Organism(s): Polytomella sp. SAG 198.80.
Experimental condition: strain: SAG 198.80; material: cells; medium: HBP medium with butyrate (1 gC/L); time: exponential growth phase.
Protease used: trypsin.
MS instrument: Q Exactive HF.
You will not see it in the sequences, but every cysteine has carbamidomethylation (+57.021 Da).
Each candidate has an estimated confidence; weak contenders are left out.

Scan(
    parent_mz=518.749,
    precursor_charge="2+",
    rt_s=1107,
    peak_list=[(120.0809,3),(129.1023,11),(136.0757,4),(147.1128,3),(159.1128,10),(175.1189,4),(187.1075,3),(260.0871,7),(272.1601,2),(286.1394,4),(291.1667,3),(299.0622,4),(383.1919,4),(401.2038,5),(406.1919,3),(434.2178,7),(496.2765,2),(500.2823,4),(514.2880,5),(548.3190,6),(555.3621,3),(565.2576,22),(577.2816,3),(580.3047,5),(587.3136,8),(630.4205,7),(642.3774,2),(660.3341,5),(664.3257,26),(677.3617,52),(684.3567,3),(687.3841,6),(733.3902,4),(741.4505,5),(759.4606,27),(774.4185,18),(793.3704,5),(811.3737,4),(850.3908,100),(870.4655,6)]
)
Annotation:
175.1189,y1 +R
434.2178,y4 +AMG
565.2576,y5 +M
664.3257,y6 +V
793.3704,y7 +E
850.3908,y8 +G
187.1075,b2 +SV
159.1128,a2
286.1394,int. VGE
Possible sequences:
1. SVGEVMAMGR | 0.99
Molecular formula: C41H73N13O14S2
Bond coverage: 6 of 9
From protein: Carbamoyl phosphate synthase arginine-specific large chain, chloroplastic (PPAR00522_LOCUS9383, A0A7S0YCQ4)
Residues: 338-347
Precursor neutral mass: 1035.483 Da
Stretches of unproven order: S1-V2, A7-G9